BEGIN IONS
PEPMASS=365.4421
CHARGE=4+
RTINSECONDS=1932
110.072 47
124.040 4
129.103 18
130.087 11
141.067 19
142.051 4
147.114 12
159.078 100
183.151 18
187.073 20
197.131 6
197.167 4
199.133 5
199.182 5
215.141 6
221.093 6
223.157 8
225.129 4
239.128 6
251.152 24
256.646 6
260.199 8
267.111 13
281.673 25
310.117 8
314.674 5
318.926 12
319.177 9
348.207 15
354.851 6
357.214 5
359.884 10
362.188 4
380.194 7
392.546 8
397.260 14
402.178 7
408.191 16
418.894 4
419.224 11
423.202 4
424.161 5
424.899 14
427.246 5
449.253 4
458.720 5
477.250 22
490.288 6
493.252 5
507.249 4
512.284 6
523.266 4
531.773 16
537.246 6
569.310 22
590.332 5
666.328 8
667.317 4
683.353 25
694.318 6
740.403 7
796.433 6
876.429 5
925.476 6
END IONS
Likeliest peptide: DAPLHEINGDHLK, probability 99%
Modified residues: none | Elemental formula: C63H99N19O21 | Theoretical neutral mass: 1457.7263 Da | Error: +8.9 ppm | Bond coverage: 11 of 12 | Protein: Glypican-4 (GPC4, O75487) | Measured neutral mass: 1457.739 Da
Labelled peaks:
147.114: y1+
260.199: y2+
397.260: y3+
199.133: y3++
512.284: y4+
256.646: y4++
569.310: y5+
683.353: y6+
796.433: y7+
925.476: y8+
531.773: y9++
354.851: y9+++
392.546: y10+++
424.899: y11+++
318.926: y11++++
187.073: b2+
129.103: y1-H2O+
130.087: y1-NH3+
666.328: y6-NH3+
523.266: y9-NH3++
159.078: a2+
223.157: int LH-CO
251.152: int LH
267.111: int HE
310.117: int GDH
348.207: int PLH
362.188: int LHE-H2O
380.194: int LHE
423.202: int GDHL
424.161: int NGDH
477.250: int PLHE
590.332: int PLHEI
110.072: immonium H
319.177: y11++++ M+1

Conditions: Biological source: Homo sapiens. The data were collected using HCD fragmentation.